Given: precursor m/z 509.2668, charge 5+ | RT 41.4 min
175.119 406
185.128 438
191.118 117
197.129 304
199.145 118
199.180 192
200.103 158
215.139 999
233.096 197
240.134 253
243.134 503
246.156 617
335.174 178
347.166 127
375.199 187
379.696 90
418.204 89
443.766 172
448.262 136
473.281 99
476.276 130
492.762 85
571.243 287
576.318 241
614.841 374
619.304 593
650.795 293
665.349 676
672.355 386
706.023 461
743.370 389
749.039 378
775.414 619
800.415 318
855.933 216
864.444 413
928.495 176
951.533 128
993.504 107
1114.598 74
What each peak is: 175.12: y1, 185.13: b2, 246.16: y2, 375.20: y3, 443.77: y7²⁺, 492.76: y8-NH3²⁺, 614.84: y10²⁺, 672.36: y11²⁺, 706.02: y17³⁺, 749.04: y18³⁺, 800.42: y13²⁺, 855.93: y14-NH3²⁺, 864.44: y14²⁺, 928.50: y15²⁺
Matches:
1. ALIEMEKQQQDQVDRNIKEAR, 99%
Modified residues: none; Share of listed intensity explained: 39%; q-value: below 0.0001; From protein: Non-POU domain-containing octamer-binding protein (Nono, Q99K48); Species: Mus musculus; Neutral mass: 2541.298 Da

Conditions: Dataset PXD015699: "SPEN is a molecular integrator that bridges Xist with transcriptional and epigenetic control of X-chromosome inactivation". The sample comes from Mus musculus. Sample details: material: nuclear extract; extract: GFP-trap immunoprecipitate. The protease used was trypsin. Fragmentation by HCD; spectra measured on Q Exactive HF-X.